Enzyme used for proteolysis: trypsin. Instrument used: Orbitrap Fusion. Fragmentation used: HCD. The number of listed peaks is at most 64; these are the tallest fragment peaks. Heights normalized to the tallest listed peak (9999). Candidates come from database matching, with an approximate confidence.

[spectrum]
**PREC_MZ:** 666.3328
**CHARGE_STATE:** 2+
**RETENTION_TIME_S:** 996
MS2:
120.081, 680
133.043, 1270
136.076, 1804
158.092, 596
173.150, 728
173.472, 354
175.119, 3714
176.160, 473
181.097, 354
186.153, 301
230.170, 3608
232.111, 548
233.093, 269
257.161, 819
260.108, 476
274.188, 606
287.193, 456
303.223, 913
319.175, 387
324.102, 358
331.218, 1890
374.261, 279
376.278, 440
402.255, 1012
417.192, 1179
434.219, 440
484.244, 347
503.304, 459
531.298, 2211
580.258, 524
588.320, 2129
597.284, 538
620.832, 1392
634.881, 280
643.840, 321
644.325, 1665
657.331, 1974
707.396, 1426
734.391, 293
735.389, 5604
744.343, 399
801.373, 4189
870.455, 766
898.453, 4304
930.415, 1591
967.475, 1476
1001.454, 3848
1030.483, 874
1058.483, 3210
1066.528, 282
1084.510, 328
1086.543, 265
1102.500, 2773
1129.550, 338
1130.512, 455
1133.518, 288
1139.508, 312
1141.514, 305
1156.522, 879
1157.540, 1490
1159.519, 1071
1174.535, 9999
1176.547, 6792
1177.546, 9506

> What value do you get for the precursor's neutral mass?
Take the m/z, subtract 1.00728, multiply what remains by 2, and you get 1330.651 Da.

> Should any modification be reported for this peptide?
Yes, report a TMT 6/10/11-plex tag on the N-terminus and carbamidomethylation on C7.

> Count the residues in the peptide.
Residues: 9.

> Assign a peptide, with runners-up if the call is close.
[TMT6plex]-TAEGFYC[Carbamidomethyl]VR
Confidence: 0.99
Runners-up: n/a

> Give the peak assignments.
735.39: b5, 898.45: b6, 801.37: y6, 1001.45: y8, 175.12: y1, 230.17: whole tag, 1058.48: b7, 531.30: b3, 588.32: b4, 657.33: parent-H2O(2+), 331.22: b1, 136.08: Y immonium, 930.42: y7, 707.40: a5, 133.04: C(cam) immonium, 417.19: y3-NH3, 402.26: b2, 303.22: a1, 1030.48: a7, 257.16: y2-NH3, 870.46: a6, 120.08: F immonium, 274.19: y2, 158.09: y1-NH3, 232.11: internal C[Carbamidomethyl]V-CO, 597.28: y4, 580.26: y4-NH3, 260.11: internal C[Carbamidomethyl]V, 503.30: a3, 434.22: y3, 324.10: internal YC[Carbamidomethyl], 374.26: a2

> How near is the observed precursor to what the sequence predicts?
Calc. m/z 666.3344, error -2.4 ppm.

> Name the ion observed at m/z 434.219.
Assignment for m/z 434.219: y3, i.e. the last 3 residues (CVR), charge 1+.

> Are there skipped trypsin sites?
Zero.